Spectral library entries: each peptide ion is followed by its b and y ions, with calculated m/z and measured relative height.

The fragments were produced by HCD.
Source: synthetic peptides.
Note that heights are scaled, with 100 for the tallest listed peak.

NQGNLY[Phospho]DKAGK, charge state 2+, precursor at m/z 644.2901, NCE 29
picco 147.113 int. 7 <y1>
picco 204.134 int. 13 <y2>
picco 243.109 int. 41 <b2>
picco 275.171 int. 11 <y3>
picco 300.130 int. 7 <b3>
picco 403.266 int. 11 <y4>
picco 414.173 int. 6 <b4>
picco 494.729 int. 1 <y8++>
picco 518.293 int. 8 <y5>
picco 523.239 int. 5 <y9++>
picco 527.257 int. 5 <b5>
picco 587.269 int. 8 <y10++>
picco 761.323 int. 28 <y6>
picco 874.407 int. 18 <y7>
picco 988.450 int. 18 <y8>
picco 1045.471 int. 100 <y9>
picco 1084.446 int. 3 <b9>
picco 1141.467 int. 2 <b10>

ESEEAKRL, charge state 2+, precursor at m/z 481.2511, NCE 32
picco 132.102 int. 4 <y1>
picco 217.082 int. 27 <b2>
picco 244.171 int. 8 <y4++>
picco 288.203 int. 33 <y2>
picco 308.692 int. 7 <y5++>
picco 346.124 int. 7 <b3>
picco 373.214 int. 16 <y6++>
picco 415.704 int. 79 <b7++>
picco 416.298 int. 41 <y3>
picco 416.730 int. 51 <y7++>
picco 487.335 int. 100 <y4>
picco 616.378 int. 88 <y5>
picco 745.420 int. 62 <y6>
picco 830.400 int. 6 <b7>
picco 832.452 int. 24 <y7>

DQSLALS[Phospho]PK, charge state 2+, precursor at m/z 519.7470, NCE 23
picco 147.113 int. 7 <y1>
picco 244.093 int. 69 <b2>
picco 244.166 int. 7 <y2>
picco 331.125 int. 14 <b3>
picco 398.204 int. 3 <y7++>
picco 411.164 int. 20 <y3>
picco 444.209 int. 4 <b4>
picco 462.234 int. 9 <y8++>
picco 515.246 int. 7 <b5>
picco 524.248 int. 13 <y4>
picco 595.285 int. 42 <y5>
picco 628.330 int. 4 <b6>
picco 708.369 int. 25 <y6>
picco 795.401 int. 100 <y7>

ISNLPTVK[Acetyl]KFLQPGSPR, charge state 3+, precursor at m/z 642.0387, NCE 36
picco 175.119 int. 11 <y1>
picco 201.123 int. 16 <b2>
picco 257.143 int. 4 <y5++>
picco 272.172 int. 14 <y2>
picco 315.166 int. 43 <b3>
picco 416.225 int. 5 <y4>
picco 513.278 int. 100 <y5>
picco 515.296 int. 4 <y9++>
picco 600.348 int. 14 <y10++>
picco 641.337 int. 28 <y6>
picco 642.390 int. 12 <b11++>
picco 649.883 int. 6 <y11++>
picco 700.406 int. 9 <y12++>
picco 748.933 int. 59 <y13++>
picco 754.421 int. 30 <y7>
picco 805.475 int. 10 <y14++>
picco 901.489 int. 89 <y8>
picco 906.012 int. 9 <y16++>
picco 1029.584 int. 57 <y9>
picco 1199.690 int. 36 <y10>
picco 1298.758 int. 6 <y11>
picco 1399.806 int. 5 <y12>
picco 1496.858 int. 13 <y13>

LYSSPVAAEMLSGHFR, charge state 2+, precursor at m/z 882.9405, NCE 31
picco 175.119 int. 15 <y1>
picco 277.155 int. 13 <b2>
picco 322.187 int. 13 <y2>
picco 364.187 int. 13 <b3>
picco 516.268 int. 15 <y4>
picco 603.300 int. 20 <y5>
picco 657.835 int. 39 <y12++>
picco 847.424 int. 22 <y7>
picco 976.467 int. 39 <y8>
picco 1047.504 int. 48 <y9>
picco 1118.541 int. 71 <y10>
picco 1217.609 int. 18 <y11>
picco 1314.662 int. 100 <y12>
picco 1401.694 int. 12 <y13>
picco 1488.726 int. 33 <y14>